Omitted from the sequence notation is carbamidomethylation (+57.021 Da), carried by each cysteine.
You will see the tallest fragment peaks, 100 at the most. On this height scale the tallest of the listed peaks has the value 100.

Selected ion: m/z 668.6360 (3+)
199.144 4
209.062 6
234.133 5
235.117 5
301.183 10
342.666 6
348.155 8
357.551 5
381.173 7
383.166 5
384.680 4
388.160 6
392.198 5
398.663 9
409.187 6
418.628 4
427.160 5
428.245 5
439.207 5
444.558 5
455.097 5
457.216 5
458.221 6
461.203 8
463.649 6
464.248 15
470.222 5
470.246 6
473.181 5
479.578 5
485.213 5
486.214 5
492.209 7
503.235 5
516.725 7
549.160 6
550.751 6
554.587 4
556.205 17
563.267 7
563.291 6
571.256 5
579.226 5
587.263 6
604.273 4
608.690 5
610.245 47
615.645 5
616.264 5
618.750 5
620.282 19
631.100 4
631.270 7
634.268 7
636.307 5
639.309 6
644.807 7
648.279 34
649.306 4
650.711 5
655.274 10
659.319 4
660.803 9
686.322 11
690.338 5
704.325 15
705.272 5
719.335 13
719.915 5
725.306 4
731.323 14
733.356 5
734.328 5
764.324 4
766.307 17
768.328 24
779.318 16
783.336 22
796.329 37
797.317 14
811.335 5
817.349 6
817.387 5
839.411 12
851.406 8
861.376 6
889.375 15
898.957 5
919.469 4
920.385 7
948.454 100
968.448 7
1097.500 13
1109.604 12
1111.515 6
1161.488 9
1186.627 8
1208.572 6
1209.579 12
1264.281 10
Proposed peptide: HPPM(ox)MWPYPYSHYPGK, weak, 55%; HPPMM(ox)WPYPYSHYPGK, weak, 45%
Protein match: Proline-rich extensin-like protein EPR1 isoform X2 (LOC109071344, A0A9Q9YV25); Location: 187-202; Measured neutral mass: 2002.886 Da
Ions assigned for the leading candidate: 235.12 -> b2, 301.18 -> y3, 348.16 -> int(PYS), 388.16 -> int(YSH), 398.66 -> b6²⁺, 461.20 -> b4-H2O, 464.25 -> y4, 485.21 -> int(PYSH), 610.25 -> b5, 768.33 -> a6, 796.33 -> b6, 851.41 -> y7, 920.39 -> b15-H2O²⁺, 948.45 -> y8, 1111.52 -> y9, 1208.57 -> y10

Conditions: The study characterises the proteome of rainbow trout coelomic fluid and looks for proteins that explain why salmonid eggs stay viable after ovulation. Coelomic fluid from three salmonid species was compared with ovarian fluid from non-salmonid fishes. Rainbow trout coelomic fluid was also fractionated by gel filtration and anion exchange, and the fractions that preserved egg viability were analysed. Digestion: trypsin. The instrument was timsTOF Pro.